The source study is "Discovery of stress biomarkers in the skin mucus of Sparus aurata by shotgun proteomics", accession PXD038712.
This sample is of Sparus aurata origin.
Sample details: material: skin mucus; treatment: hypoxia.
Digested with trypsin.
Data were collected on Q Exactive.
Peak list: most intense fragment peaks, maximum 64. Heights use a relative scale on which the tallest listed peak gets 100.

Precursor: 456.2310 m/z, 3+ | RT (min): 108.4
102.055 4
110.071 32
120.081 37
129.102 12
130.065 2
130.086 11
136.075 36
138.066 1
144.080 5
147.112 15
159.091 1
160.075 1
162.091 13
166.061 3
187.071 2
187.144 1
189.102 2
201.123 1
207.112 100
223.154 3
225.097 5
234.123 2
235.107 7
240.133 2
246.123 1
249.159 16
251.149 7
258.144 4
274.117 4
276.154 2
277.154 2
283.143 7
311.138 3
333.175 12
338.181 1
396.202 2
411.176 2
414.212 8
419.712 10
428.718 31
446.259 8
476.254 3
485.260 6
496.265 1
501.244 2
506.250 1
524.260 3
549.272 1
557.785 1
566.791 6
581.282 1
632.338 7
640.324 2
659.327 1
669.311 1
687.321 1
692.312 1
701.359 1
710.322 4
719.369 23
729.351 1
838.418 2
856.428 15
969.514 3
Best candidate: SFYLHSWLGEK 0.99
Modifications: none | Calculated mass: 1365.6717 Da | Precursor error: -0.4 ppm | Explained intensity: 90% | Backbone bonds with an ion: 10 of 10 | Precursor neutral mass: 1365.671 Da | Order taken from the database: none
Peaks accounted for: 102.055 is immonium E, 110.071 is immonium H, 120.081 is immonium F, 129.102 is y1-H2O, 130.086 is y1-NH3, 136.075 is immonium Y, 147.112 is y1, 159.091 is immonium W, 187.071 is GE internal, 207.112 is a2, 223.154 is LH-CO internal, 225.097 is HS internal, 235.107 is b2, 246.123 is SW-CO internal, 249.159 is YL-CO internal, 251.149 is LH internal, 258.144 is y2-H2O, 274.117 is SW internal, 276.154 is y2, 277.154 is YL internal, 283.143 is FY-CO internal, 311.138 is FY internal, 333.175 is y3, 338.181 is LHS internal, 411.176 is HSW internal, 414.212 is YLH internal, 419.712 is y7-H2O++, 428.718 is y7++, 446.259 is y4, 476.254 is y8-H2O++, 485.260 is y8++, 501.244 is YLHS internal, 524.260 is LHSW internal, 557.785 is y9-H2O++, 566.791 is y9++, 632.338 is y5, 640.324 is y10++, 701.359 is y6-H2O, 719.369 is y6, 838.418 is y7-H2O, 856.428 is y7, 969.514 is y8